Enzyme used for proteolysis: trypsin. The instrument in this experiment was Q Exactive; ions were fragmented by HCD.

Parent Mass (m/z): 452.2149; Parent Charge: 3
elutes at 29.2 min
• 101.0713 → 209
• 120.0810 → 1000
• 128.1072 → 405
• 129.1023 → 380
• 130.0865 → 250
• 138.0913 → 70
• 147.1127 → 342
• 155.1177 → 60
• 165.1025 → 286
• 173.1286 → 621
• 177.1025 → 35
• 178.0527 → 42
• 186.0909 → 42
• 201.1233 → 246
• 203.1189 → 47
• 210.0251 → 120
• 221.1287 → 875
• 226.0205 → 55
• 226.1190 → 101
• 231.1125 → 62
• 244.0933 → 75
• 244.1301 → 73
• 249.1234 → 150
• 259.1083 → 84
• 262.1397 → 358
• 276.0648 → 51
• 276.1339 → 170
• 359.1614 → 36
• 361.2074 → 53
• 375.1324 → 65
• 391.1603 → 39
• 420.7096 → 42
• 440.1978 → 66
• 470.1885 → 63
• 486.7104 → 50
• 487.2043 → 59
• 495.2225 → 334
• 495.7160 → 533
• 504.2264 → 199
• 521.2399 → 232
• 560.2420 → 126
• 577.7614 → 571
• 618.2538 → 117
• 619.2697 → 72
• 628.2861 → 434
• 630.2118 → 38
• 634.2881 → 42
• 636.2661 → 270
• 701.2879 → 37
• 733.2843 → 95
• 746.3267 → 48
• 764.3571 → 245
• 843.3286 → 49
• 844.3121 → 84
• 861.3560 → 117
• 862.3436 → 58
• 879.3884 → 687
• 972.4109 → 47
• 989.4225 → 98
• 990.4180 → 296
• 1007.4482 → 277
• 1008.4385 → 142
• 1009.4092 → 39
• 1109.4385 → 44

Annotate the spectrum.
147.1127 = y1 +K | 262.1397 = y2 +D | 361.2074 = y3 +V | 521.2399 = y4 +C(cam) | 636.2661 = y5 +D | 764.3571 = y6 +K | 879.3884 = y7 +D | 440.1978 = y7(2+) | 1007.4482 = y8 +Q | 504.2264 = y8(2+) | 577.7614 = y9(2+) +F | 628.2861 = y10(2+) +T | 201.1233 = b2 +VT | 129.1023 = y1-18 | 130.0865 = y1-17 | 244.1301 = y2-18 | 618.2538 = y5-18 | 990.4180 = y8-17 | 495.2225 = y8-18(2+) | 495.7160 = y8-17(2+) | 173.1286 = a2 | 221.1287 = internal TF-28 | 231.1125 = internal TF-18 | 244.0933 = internal QD | 249.1234 = internal TF | 276.0648 = internal DC(cam) | 276.1339 = internal FQ | 375.1324 = internal DC(cam)V | 391.1603 = internal FQD | 101.0713 = Imm-Q | 120.0810 = Imm-F

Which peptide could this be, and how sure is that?
VTFQDKDC(cam)VDK
Match probability: 99%

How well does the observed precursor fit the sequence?
Theory gives m/z 452.2151; the error is then -0.4 ppm.

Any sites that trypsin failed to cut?
The enzyme failed to cut after K6, giving a count of 1.

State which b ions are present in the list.
b2.

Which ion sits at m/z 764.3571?
The peak at m/z 764.3571 belongs to y6, i.e. the last 6 residues (KDCVDK), charge 1+.